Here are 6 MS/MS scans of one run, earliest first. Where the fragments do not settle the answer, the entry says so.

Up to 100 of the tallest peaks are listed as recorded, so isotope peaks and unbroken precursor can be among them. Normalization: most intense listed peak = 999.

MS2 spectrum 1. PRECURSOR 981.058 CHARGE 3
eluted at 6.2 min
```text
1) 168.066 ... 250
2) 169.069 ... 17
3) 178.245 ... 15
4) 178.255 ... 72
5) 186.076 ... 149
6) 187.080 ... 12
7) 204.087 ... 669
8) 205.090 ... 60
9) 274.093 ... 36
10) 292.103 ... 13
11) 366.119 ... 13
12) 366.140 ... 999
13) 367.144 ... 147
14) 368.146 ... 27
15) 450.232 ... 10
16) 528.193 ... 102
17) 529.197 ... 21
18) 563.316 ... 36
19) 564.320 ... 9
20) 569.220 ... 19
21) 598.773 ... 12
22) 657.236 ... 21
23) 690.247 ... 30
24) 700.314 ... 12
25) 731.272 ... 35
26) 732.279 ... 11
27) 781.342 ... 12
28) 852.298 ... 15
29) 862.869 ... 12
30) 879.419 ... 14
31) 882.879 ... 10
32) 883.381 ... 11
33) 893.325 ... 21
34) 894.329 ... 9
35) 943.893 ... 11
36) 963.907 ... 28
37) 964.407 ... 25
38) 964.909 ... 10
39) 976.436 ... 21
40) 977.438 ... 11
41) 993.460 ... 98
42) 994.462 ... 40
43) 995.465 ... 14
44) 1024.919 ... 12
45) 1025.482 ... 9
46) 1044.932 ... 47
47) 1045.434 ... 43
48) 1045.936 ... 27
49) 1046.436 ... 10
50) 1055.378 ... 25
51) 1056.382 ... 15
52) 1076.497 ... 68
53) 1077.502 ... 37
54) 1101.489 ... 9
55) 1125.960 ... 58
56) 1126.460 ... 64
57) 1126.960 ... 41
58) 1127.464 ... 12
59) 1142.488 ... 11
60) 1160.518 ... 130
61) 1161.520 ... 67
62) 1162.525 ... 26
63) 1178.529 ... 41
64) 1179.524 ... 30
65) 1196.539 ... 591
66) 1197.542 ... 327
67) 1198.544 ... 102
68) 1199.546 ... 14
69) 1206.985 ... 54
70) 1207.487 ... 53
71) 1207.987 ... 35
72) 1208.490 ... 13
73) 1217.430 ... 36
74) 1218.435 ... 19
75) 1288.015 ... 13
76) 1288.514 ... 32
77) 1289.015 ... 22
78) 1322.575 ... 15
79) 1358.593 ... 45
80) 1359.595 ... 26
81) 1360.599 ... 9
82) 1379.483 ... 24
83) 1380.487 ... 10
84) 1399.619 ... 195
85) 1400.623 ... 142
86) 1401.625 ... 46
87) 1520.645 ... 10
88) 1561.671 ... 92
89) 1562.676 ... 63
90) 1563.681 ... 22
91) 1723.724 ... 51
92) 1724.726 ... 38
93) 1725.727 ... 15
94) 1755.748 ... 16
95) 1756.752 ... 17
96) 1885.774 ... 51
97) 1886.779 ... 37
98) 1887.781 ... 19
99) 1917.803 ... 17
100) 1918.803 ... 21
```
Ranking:
1) NNSDISSTR with an N-glycan of about 1947 Da, composition not settled, taking the precursor as the M+1 isotope peak (fairly confident, 90%)
Neutral mass: 2940.152 Da
Marked peaks: 168.07: HexNAc-2H2O oxonium, 169.07: HexNAc-2H2O oxonium isotope, 186.08: HexNAc-H2O oxonium, 187.08: HexNAc-H2O oxonium isotope, 204.09: HexNAc oxonium, 205.09: HexNAc oxonium isotope, 366.14: HexHexNAc oxonium, 367.14: HexHexNAc oxonium isotope, 368.15: HexHexNAc oxonium 2nd isotope, 450.23: y4, 528.19: Hex2HexNAc oxonium, 529.20: Hex2HexNAc oxonium isotope, 563.32: y5, 564.32: y5 isotope, 598.77: Y1^2, 700.31: Y2^2, 781.34: Y3^2, 879.42: y8, 993.46: Y0, 994.46: Y0 isotope, 995.47: Y0 2nd isotope, 1196.54: Y1, 1197.54: Y1 isotope, 1198.54: Y1 2nd isotope, 1199.55: Y1 3rd isotope, 1399.62: Y2, 1400.62: Y2 isotope, 1401.63: Y2 2nd isotope, 1561.67: Y3, 1562.68: Y3 isotope, 1563.68: Y3 2nd isotope, 1723.72: Y4, 1724.73: Y4 isotope, 1725.73: Y4 2nd isotope, 1885.77: Y5, 1886.78: Y5 isotope, 1887.78: Y5 2nd isotope

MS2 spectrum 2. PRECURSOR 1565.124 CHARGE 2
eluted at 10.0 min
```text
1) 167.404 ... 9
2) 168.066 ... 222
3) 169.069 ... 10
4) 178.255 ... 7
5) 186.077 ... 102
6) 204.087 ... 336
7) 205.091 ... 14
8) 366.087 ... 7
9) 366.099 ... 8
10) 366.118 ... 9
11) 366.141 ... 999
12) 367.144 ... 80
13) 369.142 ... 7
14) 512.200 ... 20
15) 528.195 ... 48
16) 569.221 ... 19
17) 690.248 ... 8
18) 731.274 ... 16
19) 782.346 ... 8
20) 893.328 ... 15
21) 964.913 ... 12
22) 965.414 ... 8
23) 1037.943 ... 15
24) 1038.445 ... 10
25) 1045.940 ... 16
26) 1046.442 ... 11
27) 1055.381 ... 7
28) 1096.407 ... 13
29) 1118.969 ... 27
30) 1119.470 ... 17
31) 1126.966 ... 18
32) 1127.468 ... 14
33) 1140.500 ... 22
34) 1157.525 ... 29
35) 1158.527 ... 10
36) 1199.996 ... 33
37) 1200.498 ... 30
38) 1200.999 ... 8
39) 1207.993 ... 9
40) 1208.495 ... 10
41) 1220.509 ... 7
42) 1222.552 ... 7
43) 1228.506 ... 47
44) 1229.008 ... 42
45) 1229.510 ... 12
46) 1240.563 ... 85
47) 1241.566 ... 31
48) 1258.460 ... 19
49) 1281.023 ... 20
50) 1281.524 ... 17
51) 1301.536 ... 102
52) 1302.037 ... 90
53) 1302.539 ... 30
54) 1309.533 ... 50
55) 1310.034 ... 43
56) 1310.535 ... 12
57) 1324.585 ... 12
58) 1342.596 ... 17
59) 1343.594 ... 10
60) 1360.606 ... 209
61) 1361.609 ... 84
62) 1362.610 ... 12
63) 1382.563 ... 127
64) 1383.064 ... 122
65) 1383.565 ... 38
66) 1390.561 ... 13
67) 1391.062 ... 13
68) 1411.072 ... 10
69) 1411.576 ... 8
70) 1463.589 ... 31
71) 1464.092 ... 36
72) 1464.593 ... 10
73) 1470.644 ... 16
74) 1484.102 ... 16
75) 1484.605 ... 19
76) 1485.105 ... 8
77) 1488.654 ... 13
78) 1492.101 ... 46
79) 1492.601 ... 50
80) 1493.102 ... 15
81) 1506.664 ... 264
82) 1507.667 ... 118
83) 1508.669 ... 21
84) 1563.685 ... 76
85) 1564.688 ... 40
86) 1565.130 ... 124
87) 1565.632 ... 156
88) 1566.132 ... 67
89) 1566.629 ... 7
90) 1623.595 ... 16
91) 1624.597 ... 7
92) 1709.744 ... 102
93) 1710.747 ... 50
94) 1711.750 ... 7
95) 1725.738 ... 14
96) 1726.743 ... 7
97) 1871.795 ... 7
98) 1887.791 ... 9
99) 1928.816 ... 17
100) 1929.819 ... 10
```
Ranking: none found
Neutral mass: 3128.233 Da

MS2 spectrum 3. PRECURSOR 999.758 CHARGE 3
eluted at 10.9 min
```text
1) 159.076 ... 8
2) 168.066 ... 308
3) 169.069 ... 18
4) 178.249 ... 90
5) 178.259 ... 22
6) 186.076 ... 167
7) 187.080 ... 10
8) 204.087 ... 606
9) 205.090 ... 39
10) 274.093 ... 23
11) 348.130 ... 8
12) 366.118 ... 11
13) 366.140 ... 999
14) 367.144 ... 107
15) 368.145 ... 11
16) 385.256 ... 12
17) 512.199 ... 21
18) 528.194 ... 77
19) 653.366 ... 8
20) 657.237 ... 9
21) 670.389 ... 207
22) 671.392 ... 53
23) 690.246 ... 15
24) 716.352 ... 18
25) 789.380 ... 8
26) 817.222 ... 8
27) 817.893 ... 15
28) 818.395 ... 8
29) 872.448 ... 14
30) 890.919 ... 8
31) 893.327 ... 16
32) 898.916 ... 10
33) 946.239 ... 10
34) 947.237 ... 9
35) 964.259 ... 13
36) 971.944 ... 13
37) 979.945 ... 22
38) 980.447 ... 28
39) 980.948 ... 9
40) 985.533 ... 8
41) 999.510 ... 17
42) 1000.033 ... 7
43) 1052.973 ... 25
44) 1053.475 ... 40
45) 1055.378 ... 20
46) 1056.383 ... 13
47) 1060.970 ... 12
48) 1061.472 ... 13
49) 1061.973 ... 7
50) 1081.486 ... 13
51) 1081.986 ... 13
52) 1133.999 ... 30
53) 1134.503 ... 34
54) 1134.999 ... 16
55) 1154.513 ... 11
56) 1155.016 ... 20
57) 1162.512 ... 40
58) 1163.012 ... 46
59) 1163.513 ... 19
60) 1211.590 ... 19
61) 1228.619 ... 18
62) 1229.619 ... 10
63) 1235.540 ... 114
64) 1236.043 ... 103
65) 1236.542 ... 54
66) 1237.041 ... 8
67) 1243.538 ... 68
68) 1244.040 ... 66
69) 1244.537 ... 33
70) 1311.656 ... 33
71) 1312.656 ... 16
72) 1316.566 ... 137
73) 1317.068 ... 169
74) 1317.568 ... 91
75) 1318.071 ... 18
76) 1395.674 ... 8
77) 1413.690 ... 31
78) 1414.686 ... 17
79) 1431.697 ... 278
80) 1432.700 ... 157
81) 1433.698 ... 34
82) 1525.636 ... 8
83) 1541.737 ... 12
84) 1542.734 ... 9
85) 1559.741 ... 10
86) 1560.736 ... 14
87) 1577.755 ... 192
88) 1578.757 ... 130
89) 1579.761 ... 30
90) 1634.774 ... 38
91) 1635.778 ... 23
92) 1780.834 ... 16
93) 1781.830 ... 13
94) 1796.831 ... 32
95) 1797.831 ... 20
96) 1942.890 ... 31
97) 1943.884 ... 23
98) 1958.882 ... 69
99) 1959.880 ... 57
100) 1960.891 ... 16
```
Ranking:
1) EN(+1768.64)ISDPTSPLR (fairly confident, 90%)
Mods: an N-glycan of composition HexNAc4Hex5Fuc1 on N2 | Formula: C119H197N19O69 | Monoisotopic mass: 2996.2491 Da | Matched intensity: 69% | Protein: Immunoglobulin J chain (JCHAIN, P01591) | Residues: 70-80 | Neutral mass: 2996.252 Da | Residues the ladder does not order: E1-I3, S4-D5, P6-S8, P9-R11
Marked peaks: 168.07: HexNAc-2H2O oxonium, 169.07: HexNAc-2H2O oxonium isotope, 186.08: HexNAc-H2O oxonium, 187.08: HexNAc-H2O oxonium isotope, 204.09: HexNAc oxonium, 205.09: HexNAc oxonium isotope, 366.14: HexHexNAc oxonium, 367.14: HexHexNAc oxonium isotope, 368.15: HexHexNAc oxonium 2nd isotope, 385.26: y3, 512.20: HexHexNAcFuc oxonium, 528.19: Hex2HexNAc oxonium, 670.39: y6, 671.39: y6 isotope, 716.35: Y1^2, 817.89: Y2^2, 818.40: Y2^2 isotope, 872.45: y8, 979.95: Y4^2, 980.45: Y4^2 isotope, 980.95: Y4^2 2nd isotope, 1060.97: Y5^2, 1061.47: Y5^2 isotope, 1061.97: Y5^2 2nd isotope, 1228.62: Y0, 1229.62: Y0 isotope, 1431.70: Y1, 1432.70: Y1 isotope, 1433.70: Y1 2nd isotope, 1577.76: Y1+Fuc, 1578.76: Y1+Fuc isotope, 1579.76: Y1+Fuc 2nd isotope, 1634.77: Y2, 1635.78: Y2 isotope, 1780.83: Y2+Fuc, 1781.83: Y2+Fuc isotope, 1796.83: Y3, 1797.83: Y3 isotope, 1958.88: Y4, 1959.88: Y4 isotope, 1960.89: Y4 2nd isotope

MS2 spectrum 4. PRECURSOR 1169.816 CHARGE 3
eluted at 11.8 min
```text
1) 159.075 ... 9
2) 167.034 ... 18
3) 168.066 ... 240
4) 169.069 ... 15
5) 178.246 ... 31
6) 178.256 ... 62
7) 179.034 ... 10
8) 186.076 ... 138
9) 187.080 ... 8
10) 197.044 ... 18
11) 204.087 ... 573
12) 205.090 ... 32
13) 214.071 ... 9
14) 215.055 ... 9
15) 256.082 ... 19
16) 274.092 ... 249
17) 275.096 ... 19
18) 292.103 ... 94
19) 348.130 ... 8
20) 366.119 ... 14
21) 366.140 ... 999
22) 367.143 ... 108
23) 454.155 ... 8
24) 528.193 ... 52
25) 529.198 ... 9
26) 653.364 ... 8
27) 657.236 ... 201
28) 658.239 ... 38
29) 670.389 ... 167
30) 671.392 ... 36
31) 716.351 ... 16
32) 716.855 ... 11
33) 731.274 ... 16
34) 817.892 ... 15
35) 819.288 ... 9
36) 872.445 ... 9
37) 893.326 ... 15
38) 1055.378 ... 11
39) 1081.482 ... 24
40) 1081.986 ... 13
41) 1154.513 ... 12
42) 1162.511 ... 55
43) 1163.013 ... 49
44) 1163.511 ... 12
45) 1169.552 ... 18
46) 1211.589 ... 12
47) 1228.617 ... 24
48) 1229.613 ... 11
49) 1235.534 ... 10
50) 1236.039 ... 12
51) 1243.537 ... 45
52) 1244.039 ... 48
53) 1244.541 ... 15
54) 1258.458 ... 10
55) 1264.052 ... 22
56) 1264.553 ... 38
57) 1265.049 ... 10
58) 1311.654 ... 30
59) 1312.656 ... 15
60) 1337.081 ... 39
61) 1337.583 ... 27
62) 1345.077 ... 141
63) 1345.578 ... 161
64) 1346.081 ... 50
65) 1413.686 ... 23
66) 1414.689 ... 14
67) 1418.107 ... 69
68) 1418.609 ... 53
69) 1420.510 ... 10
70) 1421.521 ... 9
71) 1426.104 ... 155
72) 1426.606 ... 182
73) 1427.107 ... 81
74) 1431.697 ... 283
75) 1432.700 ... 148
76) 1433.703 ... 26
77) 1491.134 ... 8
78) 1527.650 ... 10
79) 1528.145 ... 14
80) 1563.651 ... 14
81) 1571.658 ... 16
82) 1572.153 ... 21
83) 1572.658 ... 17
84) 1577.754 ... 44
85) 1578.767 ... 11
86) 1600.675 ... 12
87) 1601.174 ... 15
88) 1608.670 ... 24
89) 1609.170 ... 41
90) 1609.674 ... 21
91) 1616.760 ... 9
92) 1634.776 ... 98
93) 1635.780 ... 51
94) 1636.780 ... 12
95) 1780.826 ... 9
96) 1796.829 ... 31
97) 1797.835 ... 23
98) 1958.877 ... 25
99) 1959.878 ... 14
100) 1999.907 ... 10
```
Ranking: not identified
Neutral mass: 3506.426 Da

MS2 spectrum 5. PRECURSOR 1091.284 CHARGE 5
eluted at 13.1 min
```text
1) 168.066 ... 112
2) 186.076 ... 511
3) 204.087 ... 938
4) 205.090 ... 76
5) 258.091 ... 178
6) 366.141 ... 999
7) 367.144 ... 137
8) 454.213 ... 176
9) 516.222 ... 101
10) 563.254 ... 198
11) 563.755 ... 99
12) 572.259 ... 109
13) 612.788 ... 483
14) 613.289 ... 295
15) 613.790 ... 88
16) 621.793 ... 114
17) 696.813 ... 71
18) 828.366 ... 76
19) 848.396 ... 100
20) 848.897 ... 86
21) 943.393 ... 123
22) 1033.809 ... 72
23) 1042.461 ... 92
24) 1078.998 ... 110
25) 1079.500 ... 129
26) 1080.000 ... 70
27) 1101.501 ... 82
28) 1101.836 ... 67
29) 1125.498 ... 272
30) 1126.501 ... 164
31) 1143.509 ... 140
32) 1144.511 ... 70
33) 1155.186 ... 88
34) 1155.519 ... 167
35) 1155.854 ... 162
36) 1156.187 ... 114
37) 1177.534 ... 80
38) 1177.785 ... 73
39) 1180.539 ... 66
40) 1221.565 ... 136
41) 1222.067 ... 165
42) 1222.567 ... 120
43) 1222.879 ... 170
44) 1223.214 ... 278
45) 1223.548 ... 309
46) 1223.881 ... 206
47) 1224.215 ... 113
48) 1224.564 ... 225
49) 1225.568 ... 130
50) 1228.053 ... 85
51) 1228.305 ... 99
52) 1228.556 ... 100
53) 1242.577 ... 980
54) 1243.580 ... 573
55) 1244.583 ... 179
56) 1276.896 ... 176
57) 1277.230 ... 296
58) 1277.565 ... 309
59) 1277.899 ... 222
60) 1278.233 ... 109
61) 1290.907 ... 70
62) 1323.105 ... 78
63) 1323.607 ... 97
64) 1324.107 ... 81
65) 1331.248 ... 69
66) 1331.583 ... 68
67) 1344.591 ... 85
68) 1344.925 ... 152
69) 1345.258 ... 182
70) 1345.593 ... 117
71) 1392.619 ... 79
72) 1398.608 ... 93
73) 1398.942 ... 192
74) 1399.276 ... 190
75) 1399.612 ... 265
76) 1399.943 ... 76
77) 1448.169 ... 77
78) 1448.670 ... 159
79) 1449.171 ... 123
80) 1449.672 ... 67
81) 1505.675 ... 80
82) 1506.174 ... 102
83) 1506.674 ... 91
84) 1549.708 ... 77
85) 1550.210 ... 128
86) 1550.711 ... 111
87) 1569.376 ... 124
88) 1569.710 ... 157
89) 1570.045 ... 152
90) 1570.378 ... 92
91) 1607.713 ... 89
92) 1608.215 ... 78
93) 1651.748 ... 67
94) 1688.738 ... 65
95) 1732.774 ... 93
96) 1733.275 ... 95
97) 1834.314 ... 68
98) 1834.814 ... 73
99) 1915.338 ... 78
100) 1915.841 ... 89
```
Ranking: none found
Neutral mass: 5451.384 Da

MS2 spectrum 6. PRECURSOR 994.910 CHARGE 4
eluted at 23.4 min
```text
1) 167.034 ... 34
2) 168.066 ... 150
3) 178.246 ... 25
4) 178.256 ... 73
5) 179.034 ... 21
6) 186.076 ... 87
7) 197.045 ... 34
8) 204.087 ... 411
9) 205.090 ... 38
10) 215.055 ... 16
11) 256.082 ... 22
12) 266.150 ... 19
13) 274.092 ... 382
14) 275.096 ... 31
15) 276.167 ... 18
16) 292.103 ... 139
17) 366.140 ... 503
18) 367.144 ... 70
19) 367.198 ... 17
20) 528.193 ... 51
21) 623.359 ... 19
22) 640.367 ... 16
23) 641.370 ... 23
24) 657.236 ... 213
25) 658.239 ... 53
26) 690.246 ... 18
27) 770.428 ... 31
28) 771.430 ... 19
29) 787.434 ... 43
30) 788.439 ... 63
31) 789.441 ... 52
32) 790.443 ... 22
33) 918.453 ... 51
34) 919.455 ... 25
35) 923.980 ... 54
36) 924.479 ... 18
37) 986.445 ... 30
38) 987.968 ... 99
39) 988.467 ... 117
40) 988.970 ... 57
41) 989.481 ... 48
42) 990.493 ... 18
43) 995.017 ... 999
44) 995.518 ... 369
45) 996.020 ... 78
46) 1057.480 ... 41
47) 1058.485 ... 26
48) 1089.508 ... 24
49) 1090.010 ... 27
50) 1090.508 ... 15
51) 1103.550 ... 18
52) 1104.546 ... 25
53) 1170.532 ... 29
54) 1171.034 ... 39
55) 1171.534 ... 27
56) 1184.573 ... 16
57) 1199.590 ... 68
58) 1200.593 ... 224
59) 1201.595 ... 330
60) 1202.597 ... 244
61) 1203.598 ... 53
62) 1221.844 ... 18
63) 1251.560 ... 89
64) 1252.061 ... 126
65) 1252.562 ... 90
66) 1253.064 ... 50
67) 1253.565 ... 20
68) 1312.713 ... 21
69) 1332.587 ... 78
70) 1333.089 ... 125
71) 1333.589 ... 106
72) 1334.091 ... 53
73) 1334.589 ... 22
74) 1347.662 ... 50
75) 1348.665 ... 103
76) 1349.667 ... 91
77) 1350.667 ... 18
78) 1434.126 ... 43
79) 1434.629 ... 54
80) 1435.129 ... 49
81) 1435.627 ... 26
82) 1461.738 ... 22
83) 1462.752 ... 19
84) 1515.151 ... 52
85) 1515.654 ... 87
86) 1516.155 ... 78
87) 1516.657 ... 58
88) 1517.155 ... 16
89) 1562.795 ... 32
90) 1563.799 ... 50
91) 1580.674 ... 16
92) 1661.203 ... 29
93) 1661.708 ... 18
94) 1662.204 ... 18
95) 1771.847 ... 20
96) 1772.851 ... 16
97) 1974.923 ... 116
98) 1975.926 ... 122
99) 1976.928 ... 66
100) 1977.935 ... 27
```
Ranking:
1) VC(+57.02)QDC(+57.02)PLLAPLN(+2204.77)DTR (fairly confident, 90%)
Mods: carbamidomethylation on C2, carbamidomethylation on C5 and an N-glycan of composition HexNAc4Hex5NeuAc2 on N12 | Formula: C157H258N28O86S2 | Monoisotopic mass: 3975.6117 Da | Matched intensity: 47% | Protein: Alpha-2-HS-glycoprotein (AHSG, P02765) | Residues: 145-159 | Neutral mass: 3975.611 Da | Residues the ladder does not order: V1-L8, P10-D13, T14-R15
Marked peaks: 168.07: HexNAc-2H2O oxonium, 186.08: HexNAc-H2O oxonium, 204.09: HexNAc oxonium, 205.09: HexNAc oxonium isotope, 274.09: NeuAc-H2O oxonium, 275.10: NeuAc-H2O oxonium isotope, 276.17: y2, 292.10: NeuAc oxonium, 366.14: HexHexNAc oxonium, 367.14: HexHexNAc oxonium isotope, 528.19: Hex2HexNAc oxonium, 657.24: HexHexNAcNeuAc oxonium, 658.24: HexHexNAcNeuAc oxonium isotope, 986.45: b8, 987.97: Y1^2, 988.47: Y1^2 isotope, 988.97: Y1^2 2nd isotope, 1057.48: b9, 1058.49: b9 isotope, 1089.51: Y2^2, 1090.01: Y2^2 isotope, 1090.51: Y2^2 2nd isotope, 1170.53: Y3^2, 1171.03: Y3^2 isotope, 1171.53: Y3^2 2nd isotope, 1251.56: Y4^2, 1252.06: Y4^2 isotope, 1252.56: Y4^2 2nd isotope, 1253.06: Y4^2 3rd isotope, 1332.59: Y5^2, 1333.09: Y5^2 isotope, 1333.59: Y5^2 2nd isotope, 1334.09: Y5^2 3rd isotope, 1771.85: Y0, 1772.85: Y0 isotope, 1974.92: Y1, 1975.93: Y1 isotope, 1976.93: Y1 2nd isotope, 1977.94: Y1 3rd isotope

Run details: The biological material was derived from Homo sapiens. Digestion enzyme: trypsin. Acquisition: HCD on Orbitrap Fusion Lumos.